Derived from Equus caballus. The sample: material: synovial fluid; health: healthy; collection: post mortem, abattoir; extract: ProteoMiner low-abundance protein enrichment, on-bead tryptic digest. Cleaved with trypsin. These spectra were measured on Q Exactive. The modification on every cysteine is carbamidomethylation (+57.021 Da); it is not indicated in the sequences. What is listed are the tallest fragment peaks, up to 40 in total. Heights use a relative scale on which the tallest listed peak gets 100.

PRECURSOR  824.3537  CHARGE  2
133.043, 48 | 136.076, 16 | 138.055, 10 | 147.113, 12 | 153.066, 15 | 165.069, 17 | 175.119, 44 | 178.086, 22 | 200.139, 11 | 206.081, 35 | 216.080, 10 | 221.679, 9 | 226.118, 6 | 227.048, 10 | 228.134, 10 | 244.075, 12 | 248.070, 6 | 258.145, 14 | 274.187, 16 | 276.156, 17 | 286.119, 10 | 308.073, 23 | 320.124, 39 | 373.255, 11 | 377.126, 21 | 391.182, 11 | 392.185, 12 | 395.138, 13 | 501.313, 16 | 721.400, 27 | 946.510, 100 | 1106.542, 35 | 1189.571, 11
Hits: {"FSCM[Oxidation]CPQGYQVVR": 0.90}
Elemental formula: C69H106N20O21S3
Calculated monoisotopic mass: 1646.7004 Da
Matched intensity: 62%
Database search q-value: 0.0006
Protein: EGF-containing fibulin-like extracellular matrix protein 1 (EFEMP1, F6PVG3)
Measured neutral mass: 1646.693 Da
Ion assignments:
133.043	Imm-C(cam)
136.076	Imm-Y
175.119	y1
200.139	internal QV-CO
226.118	internal PQ
228.134	internal QV
248.070	internal SC
274.187	y2
308.073	internal CM[Oxidation]
373.255	y3
377.126	b3-H2O
395.138	b3
501.313	y4
721.400	y6
946.510	y8
1106.542	y9
1189.571	y10-CH4SO